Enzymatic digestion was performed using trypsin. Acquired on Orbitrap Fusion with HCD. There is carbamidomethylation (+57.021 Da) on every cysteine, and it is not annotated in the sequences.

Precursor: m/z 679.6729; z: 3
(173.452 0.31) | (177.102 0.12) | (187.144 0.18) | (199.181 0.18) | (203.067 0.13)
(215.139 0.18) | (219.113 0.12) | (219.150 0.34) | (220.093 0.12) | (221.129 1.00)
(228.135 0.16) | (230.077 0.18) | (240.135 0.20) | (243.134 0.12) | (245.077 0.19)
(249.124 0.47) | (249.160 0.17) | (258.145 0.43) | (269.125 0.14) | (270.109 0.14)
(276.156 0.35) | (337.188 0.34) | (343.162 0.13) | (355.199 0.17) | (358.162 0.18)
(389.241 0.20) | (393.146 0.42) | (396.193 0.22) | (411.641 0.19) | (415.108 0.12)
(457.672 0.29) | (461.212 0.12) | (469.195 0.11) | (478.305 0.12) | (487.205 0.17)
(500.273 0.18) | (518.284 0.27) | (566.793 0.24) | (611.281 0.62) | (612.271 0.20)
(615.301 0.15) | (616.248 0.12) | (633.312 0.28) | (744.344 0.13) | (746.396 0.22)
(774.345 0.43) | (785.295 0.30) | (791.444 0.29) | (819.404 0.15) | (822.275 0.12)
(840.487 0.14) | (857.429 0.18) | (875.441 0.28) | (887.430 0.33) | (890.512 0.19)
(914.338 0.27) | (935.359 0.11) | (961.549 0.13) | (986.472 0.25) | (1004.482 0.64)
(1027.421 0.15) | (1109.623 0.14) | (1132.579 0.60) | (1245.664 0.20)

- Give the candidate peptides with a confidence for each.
  QGTLNDYIKEEIDEIEK [secure]

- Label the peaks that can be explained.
  int. TL-CO = 187.144 | int. TL = 215.139 | int. LN = 228.135 | int. ND = 230.077 | int. EI = 243.134 | int. DE = 245.077 | y2-H2O = 258.145 | b3-H2O = 269.125 | b3-NH3 = 270.109 | y2 = 276.156 | int. LND = 343.162 | int. EID = 358.162 | y3 = 389.241 | int. NDY = 393.146 | int. EEID = 487.205 | y4-H2O = 500.273 | y4 = 518.284 | y9 2+ = 566.793 | b6-H2O = 611.281 | b6-NH3 = 612.271 | y5-H2O = 615.301 | y5 = 633.312 | y6 = 746.396 | b7-H2O = 774.345 | y13 2+ = 819.404 | y7-H2O = 857.429 | y7 = 875.441 | b8-H2O = 887.430 | y8-H2O = 986.472 | y8 = 1004.482 | y9 = 1132.579 | y10 = 1245.664

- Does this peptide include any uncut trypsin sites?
  The number of missed sites is 1: after K9.

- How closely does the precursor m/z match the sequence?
  The theoretical value, m/z 679.6723, yields a relative error of +0.9 ppm.

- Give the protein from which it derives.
  Tetratricopeptide repeat protein (HMPREF0397_0106, D5RA71), residues 775 to 791.